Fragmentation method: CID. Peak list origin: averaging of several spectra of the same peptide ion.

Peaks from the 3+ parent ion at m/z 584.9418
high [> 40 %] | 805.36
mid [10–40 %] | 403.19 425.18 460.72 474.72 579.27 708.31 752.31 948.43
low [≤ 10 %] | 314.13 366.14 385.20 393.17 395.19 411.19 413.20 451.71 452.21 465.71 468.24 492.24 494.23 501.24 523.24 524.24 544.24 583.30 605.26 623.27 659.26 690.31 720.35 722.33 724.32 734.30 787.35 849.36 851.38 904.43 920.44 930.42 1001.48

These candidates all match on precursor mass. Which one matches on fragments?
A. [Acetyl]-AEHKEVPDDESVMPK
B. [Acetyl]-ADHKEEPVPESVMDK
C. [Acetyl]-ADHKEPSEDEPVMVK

B, [Acetyl]-ADHKEEPVPESVMDK.

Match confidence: 0.95
Peak labels: 314.13 (PES internal); 366.14 (b3); 393.17 (y3); 403.19 (y7²⁺); 413.20 (VPES internal); 425.18 (b7²⁺); 465.71 (b8-H2O²⁺); 474.72 (b8²⁺); 492.24 (y4); 494.23 (b4); 501.24 (y9²⁺); 523.24 (b9²⁺); 524.24 (HKEE internal); 544.24 (PESVM internal); 579.27 (y5); 605.26 (b5-H2O); 623.27 (b5); 659.26 (PESVMD internal); 690.31 (y6-H2O); 708.31 (y6); 724.32 (a6); 734.30 (b6-H2O); 752.31 (b6); 787.35 (y7-H2O); 805.36 (y7); 849.36 (b7); 904.43 (y8); 920.44 (a8); 930.42 (b8-H2O); 948.43 (b8); 1001.48 (y9)